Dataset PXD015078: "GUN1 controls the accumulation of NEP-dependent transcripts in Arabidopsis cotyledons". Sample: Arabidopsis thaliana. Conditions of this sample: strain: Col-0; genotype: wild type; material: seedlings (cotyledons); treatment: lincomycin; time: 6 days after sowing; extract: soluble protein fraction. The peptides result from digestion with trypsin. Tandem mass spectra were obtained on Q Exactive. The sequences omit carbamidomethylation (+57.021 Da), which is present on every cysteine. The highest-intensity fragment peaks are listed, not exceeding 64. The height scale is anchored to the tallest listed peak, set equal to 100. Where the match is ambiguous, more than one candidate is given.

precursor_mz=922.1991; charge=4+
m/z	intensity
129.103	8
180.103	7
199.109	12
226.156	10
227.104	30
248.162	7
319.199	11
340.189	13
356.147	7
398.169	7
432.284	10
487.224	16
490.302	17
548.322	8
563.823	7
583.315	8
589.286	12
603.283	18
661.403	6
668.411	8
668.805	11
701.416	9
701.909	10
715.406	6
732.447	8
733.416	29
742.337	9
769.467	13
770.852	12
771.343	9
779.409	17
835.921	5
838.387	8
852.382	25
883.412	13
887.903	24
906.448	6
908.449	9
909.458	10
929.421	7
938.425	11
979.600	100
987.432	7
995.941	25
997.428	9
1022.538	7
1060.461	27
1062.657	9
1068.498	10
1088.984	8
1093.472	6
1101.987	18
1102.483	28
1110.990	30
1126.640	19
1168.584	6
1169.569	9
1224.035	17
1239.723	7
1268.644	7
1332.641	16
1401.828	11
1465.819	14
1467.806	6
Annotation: 129.103 [y(1)-H2O], 199.109 [TP internal], 226.156 [b(2)], 227.104 [PE internal], 248.162 [y(2)], 319.199 [y(3)], 340.189 [PEL internal], 356.147 [PEE internal], 432.284 [y(4)], 487.224 [PELM[Oxidation] internal], 490.302 [y(9) 2+], 548.322 [PLTHV internal], 563.823 [y(10) 2+], 583.315 [b(5)], 603.283 [b(12) 2+], 661.403 [PLTHVL internal], 668.411 [y(6)], 668.805 [b(13) 2+], 701.416 [y(13)-CH4SO 2+], 733.416 [y(13) 2+], 742.337 [b(14) 2+], 769.467 [y(7)], 770.852 [b(15) 2+], 852.382 [b(16) 2+], 883.412 [b(9)], 887.903 [b(17) 2+], 929.421 [b(18)-H2O 2+], 938.425 [b(18) 2+], 979.600 [y(9)], 987.432 [b(19)-NH3 2+], 995.941 [b(19) 2+], 1060.461 [b(20) 2+], 1068.498 [b(11)], 1101.987 [b(21)-H2O 2+], 1102.483 [b(21)-NH3 2+], 1110.990 [b(21) 2+], 1126.640 [y(10)], 1224.035 [b(23) 2+], 1239.723 [y(11)], 1401.828 [y(13)-CH4SO], 1465.819 [y(13)]
Sequences that fit: {"KPEEVGAGDQGHMFGYATDETPELM[Oxidation]PLTHVLATK": "50%", "KPEDIGAGDQGHMFGYATDETPELM[Oxidation]PLTHVLATK": "45%"}
More than one sequence is compatible with the scan.
Neutral mass: 3684.767 Da